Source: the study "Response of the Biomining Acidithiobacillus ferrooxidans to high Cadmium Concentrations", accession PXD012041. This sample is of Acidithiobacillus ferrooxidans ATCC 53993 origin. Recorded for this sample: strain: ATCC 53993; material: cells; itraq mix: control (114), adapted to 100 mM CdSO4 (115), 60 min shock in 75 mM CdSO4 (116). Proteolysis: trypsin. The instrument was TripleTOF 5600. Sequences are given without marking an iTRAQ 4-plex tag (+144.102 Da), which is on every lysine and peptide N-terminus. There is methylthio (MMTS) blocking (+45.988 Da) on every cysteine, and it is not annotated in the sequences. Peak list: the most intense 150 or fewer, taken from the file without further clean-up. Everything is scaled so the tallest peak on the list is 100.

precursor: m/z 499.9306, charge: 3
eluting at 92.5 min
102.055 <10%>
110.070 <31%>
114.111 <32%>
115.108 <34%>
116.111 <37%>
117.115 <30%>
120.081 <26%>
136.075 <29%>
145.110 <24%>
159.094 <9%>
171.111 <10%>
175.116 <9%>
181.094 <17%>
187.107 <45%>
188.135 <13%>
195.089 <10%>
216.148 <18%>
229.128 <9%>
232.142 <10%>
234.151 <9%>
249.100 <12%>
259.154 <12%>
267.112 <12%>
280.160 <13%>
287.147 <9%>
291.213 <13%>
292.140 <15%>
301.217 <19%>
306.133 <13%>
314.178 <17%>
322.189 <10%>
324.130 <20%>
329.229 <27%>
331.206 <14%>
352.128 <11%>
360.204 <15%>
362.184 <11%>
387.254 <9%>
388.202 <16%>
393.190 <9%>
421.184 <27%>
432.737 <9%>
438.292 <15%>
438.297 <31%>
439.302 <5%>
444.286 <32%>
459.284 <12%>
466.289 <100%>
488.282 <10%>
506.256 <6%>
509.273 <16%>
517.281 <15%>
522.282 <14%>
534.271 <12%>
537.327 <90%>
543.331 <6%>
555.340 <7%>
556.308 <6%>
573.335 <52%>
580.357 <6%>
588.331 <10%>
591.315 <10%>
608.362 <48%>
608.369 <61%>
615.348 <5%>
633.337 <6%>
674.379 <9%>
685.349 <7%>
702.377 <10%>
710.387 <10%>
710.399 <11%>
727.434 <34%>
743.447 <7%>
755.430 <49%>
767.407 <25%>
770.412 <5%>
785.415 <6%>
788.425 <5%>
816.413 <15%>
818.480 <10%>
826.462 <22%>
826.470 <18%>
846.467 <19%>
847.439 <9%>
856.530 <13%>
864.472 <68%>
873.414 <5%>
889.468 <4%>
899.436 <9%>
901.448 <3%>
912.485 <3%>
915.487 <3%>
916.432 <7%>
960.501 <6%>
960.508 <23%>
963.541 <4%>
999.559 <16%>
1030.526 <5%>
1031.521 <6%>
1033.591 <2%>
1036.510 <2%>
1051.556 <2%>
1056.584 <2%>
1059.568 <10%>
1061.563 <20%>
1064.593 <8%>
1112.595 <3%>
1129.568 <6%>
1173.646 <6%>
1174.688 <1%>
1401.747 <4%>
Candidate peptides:
#1 ALHAAFALDGEAPA (99%)
Modified residues: only the fixed ones
Molecular formula: C65[13C]3H104N17[15N]O20
Matched intensity: 39%
Bonds covered: 9 of 13
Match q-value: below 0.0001
From protein: Aspartokinase (DN052_06180, A0A2W1KJS2)
Position in protein: 395-408
Measured neutral mass: 1496.770 Da
Stretches of unproven order: L8-G10, E11-A12, P13-A14
Interpreted peaks: 187.107 [y2 +PA] | 216.148 [b1 +A] | 329.229 [b2 +L] | 466.289 [b3 +H] | 537.327 [b4 +A] | 608.362 [b5 +A] | 755.430 [b6 +F] | 826.470 [b7 +A] | 556.308 [b10^2 +LDG] | 438.297 [a3] | 727.434 [a6] | 322.189 [internal-LHA] | 102.055 [E immonium] | 110.070 [H immonium] | 120.081 [F immonium] | 145.110 [whole tag] | 114.111 [reporter ion] | 115.108 [reporter ion] | 116.111 [reporter ion] | 117.115 [reporter ion] | 439.302 [a3 13C]
Probable co-eluting peptide: NEWKNTLYPTVPGHEIVGR [z=5] - 232.142 [y2] | 331.206 [y3] | 573.335 [y5] | 710.399 [y6] | 846.467 [b4] | 864.472 [y8] | 960.508 [b5] | 963.541 [y9] | 1061.563 [b6]